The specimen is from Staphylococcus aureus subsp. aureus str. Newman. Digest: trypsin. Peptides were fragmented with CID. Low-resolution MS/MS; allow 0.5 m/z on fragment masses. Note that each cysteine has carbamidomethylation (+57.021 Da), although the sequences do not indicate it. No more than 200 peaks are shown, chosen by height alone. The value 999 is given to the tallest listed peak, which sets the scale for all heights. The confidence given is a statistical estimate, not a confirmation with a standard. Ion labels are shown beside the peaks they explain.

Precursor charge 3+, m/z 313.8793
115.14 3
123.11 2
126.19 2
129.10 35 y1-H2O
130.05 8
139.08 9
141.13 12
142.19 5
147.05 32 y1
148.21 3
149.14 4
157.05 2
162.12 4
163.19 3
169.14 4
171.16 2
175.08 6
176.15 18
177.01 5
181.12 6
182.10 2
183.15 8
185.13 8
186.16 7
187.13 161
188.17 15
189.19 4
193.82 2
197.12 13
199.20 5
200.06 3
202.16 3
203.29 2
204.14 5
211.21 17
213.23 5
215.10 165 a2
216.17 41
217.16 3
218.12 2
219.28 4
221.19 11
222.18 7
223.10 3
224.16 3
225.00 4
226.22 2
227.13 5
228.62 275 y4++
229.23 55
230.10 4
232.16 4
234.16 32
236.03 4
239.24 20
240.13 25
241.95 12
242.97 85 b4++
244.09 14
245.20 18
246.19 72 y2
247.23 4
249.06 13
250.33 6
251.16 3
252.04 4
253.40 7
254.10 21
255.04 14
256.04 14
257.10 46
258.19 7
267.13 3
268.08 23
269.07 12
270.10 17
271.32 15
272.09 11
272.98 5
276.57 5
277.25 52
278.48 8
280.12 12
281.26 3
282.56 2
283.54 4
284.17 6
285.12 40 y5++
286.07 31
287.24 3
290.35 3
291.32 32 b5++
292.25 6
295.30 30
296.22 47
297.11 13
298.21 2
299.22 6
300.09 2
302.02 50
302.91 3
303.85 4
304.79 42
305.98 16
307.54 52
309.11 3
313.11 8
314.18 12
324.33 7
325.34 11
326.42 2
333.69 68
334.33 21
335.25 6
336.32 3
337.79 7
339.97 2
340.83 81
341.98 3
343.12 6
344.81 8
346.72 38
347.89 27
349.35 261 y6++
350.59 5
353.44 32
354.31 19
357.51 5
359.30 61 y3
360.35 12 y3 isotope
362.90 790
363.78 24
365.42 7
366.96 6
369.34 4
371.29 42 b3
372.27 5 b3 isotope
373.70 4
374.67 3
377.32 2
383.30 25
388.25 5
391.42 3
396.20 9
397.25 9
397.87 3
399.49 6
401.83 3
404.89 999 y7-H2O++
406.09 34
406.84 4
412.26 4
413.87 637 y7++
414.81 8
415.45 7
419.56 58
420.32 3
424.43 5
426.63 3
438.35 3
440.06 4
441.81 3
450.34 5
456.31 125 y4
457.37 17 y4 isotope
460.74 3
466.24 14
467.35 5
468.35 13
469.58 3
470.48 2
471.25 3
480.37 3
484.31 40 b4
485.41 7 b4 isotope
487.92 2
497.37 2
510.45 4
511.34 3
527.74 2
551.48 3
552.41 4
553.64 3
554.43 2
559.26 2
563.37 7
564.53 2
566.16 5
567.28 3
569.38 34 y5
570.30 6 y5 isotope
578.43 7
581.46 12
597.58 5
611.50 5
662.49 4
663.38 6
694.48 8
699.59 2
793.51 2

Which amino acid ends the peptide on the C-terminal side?
Lysine (K).

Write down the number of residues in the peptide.
Residues: 8.

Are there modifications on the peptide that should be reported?
No, nothing to report.

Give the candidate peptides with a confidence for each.
IEKLPLVK
Match probability: 0.99
Not ruled out: none close

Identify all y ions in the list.
y1, y2, y3, y4, y5, y6 and y7.